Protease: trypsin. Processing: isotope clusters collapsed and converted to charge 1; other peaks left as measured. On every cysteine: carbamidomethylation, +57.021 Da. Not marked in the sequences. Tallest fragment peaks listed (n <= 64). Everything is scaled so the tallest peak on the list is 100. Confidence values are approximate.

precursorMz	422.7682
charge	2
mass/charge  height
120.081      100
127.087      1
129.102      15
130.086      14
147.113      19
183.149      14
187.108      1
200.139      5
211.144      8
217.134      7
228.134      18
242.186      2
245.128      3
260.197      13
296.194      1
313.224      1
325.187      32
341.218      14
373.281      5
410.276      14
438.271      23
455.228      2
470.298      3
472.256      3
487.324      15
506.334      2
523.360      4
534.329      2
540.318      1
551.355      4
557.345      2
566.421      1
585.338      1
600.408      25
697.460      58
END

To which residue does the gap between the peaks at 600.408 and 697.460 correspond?
It works out to 97.052, which fits proline (P) (residue mass 97.053).

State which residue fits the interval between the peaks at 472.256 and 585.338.
The step is 113.082; leucine or isoleucine (L/I) has residue mass 113.084 and matches it.

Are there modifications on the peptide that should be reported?
Modifications to report: none.

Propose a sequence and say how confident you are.
1. FPLNILK	near certain, 99%

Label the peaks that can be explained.
147.11: y1 | 260.20: y2 | 373.28: y3 | 487.32: y4 | 600.41: y5 | 697.46: y6 | 245.13: b2 | 472.26: b4 | 585.34: b5 | 129.10: y1-18 | 130.09: y1-17 | 242.19: y2-18 | 470.30: y4-17 | 455.23: b4-17 | 217.13: a2 | 557.35: a5 | 183.15: PL-28 internal | 200.14: LN-28 internal | 211.14: PL internal | 228.13: LN internal | 325.19: PLN internal | 341.22: LNI internal | 438.27: PLNI internal | 551.36: PLNIL internal | 120.08: immonium F

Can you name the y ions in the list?
y1, y2, y3, y4, y5 and y6.

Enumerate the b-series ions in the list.
b2, b4 and b5.